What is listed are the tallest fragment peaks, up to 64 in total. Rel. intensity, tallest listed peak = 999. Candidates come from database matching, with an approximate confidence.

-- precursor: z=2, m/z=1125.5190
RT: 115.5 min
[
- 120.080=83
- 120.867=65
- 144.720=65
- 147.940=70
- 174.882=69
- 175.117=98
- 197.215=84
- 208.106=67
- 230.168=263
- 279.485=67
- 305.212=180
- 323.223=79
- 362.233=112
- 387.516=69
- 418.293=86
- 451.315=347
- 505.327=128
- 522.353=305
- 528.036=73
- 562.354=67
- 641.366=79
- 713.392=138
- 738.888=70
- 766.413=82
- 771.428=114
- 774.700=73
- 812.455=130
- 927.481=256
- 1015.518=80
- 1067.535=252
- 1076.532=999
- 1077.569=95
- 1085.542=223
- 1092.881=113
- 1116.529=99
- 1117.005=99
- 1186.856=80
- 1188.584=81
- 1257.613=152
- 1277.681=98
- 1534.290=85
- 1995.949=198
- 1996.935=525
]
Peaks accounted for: {"y1": 451.315, "y2": 522.353, "y4": 766.413, "b1": 362.233, "b4": 713.392, "b5": 812.455, "b6": 927.481, "b8": 1188.584, "y2-NH3": 505.327, "b9-H3PO4": 1257.613, "p-H3PO4++": 1076.532, "p-H2O++": 1116.529, "p-NH3++": 1117.005, "imm(F)": 120.080, "cleaved tag": 305.212}
Peptide call: (tmtpro)-GFGFVDFNS(ph)EEDAK(tmtpro)
Confidence: 0.99
Runners-up: -
Mods: a TMTpro tag on the N-terminus, phosphorylation on S9 and a TMTpro tag on K14
Elemental formula: C86[13C]14H147N18[15N]4O34P
Calculated mass: 2249.0539 Da
Mass error: -13.5 ppm
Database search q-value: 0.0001

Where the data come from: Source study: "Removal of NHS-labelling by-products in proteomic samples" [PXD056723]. Organisms in this study: Homo sapiens and Bos taurus. Experimental condition: strain: Expi293; material: cell line tryptic peptides; treatment: pooled quench conditions; extract: phosphopeptide enriched (Zr IMAC); pooled channels: Tris, hydroxylamine, methylamine quench. The sample was digested using trypsin. Spectra were acquired by HCD fragmentation; the instrument was Orbitrap Ascend.